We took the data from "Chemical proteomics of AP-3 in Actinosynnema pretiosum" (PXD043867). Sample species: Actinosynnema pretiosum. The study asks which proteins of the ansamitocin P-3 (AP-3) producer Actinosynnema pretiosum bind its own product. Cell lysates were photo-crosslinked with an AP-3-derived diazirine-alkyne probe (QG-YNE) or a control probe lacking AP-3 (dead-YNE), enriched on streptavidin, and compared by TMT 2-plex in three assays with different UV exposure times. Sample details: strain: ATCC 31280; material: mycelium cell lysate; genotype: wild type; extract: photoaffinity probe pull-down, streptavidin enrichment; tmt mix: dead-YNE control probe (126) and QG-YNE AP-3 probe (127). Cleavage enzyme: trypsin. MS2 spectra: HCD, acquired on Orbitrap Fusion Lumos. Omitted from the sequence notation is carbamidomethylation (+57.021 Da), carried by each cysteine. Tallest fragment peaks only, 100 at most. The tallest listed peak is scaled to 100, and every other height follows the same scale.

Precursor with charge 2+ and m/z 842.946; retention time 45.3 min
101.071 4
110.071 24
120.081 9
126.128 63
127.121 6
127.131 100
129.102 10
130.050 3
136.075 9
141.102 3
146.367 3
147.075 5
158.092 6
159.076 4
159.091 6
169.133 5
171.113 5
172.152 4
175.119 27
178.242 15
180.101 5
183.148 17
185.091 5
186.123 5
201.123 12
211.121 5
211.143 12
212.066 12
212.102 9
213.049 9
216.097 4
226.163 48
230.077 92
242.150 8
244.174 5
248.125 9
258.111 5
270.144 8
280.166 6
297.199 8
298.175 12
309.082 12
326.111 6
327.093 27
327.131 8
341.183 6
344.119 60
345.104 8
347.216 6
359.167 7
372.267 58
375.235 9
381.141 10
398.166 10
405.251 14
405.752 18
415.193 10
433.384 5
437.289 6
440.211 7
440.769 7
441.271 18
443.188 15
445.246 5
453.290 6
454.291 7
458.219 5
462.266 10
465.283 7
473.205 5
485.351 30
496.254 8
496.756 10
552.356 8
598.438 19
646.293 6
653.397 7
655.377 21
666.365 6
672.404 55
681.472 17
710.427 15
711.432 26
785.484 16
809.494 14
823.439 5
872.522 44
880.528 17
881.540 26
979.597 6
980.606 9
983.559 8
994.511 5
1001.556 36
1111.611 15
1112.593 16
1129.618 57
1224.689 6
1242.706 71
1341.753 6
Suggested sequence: DNNVIQESLPISSLR - 99%
PTMs: none
Elemental formula: C71H121N21O26
Intensity explained: 45%
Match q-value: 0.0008
Species: Actinosynnema pretiosum
Measured neutral mass: 1683.877 Da
Residues whose order the peaks leave open: D1-N2, P10-I11, S13-L14
Peak labels: 175.119 y1; 375.235 y3; 462.266 y4; 672.404 y6; 785.484 y7; 872.522 y8; 1001.556 y9; 1129.618 y10; 1242.706 y11; 230.077 b2; 344.119 b3; 443.188 b4; 158.092 y1-NH3; 655.377 y6-NH3; 983.559 y9-H2O; 1111.611 y10-H2O; 1112.593 y10-NH3; 1224.689 y11-H2O; 212.066 b2-H2O; 213.049 b2-NH3; 326.111 b3-H2O; 327.093 b3-NH3; 415.193 a4; 183.148 int(LP-CO); 201.123 int(SL); 211.143 int(LP); 242.150 int(IQ); 280.166 int(SLP-H2O); 298.175 int(SLP); 101.071 immonium Q